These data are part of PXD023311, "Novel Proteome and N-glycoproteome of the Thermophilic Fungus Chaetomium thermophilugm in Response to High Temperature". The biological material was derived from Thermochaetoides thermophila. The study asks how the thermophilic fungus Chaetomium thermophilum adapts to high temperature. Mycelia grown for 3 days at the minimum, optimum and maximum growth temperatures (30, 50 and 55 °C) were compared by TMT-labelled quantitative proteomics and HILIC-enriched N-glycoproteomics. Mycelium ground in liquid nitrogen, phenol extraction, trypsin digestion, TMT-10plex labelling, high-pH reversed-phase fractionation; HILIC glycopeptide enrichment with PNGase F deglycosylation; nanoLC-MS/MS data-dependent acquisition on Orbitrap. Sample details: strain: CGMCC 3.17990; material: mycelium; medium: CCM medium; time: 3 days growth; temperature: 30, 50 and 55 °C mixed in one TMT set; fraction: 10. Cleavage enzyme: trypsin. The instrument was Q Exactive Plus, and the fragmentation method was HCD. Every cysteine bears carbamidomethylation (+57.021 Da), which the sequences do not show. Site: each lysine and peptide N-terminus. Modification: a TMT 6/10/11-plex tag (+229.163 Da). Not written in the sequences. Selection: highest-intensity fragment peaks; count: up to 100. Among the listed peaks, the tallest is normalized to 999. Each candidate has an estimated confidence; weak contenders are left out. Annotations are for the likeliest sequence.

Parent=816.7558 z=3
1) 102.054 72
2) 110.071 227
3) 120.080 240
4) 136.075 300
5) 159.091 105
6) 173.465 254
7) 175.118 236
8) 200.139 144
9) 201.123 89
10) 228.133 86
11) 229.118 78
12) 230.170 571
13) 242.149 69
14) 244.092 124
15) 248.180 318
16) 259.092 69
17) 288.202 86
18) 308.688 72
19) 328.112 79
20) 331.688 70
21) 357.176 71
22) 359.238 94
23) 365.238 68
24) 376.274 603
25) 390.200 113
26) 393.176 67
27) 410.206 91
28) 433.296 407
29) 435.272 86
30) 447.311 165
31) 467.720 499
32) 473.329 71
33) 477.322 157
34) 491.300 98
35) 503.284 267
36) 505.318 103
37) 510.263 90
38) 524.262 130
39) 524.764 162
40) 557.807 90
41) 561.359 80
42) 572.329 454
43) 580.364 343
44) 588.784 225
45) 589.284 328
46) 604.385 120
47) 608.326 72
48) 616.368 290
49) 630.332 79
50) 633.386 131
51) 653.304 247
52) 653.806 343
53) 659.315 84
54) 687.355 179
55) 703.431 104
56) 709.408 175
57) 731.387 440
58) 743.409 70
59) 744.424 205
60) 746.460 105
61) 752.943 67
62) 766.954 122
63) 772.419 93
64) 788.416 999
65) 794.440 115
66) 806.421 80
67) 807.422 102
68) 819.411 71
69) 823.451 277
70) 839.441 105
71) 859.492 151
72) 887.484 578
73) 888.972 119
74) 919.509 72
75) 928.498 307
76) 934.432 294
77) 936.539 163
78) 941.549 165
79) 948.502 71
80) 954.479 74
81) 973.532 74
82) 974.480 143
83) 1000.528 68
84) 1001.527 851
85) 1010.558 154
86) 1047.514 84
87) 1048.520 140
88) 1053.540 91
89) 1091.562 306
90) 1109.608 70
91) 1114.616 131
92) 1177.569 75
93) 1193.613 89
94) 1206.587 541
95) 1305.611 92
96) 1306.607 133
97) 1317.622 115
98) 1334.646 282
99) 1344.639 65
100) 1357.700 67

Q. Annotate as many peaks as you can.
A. y1 = 175.12 | y2 = 288.20 | y3 = 435.27 | y4 = 572.33 | y5 = 687.36 | y7 = 928.50 | y8 = 1091.56 | y9 = 1206.59 | y10 = 1334.65 | b1 = 390.20 | b2 = 503.28 | b3 = 616.37 | b5 = 788.42 | b6 = 887.48 | b7 = 1001.53 | b8 = 1114.62 | b10 = 1357.70 | y10-NH3 = 1317.62 | y10-NH3^2+ = 659.32 | a6 = 859.49 | a7 = 973.53 | internal IQD = 357.18 | imm. H = 110.07 | imm. F = 120.08 | imm. Y = 136.08 | tag ion = 230.17

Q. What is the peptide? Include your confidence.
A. {"CIIDGVNIQDYLQDHFLR": 0.99}

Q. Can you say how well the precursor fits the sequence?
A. The calculated m/z equals 816.7563; accordingly, the error equals -0.6 ppm.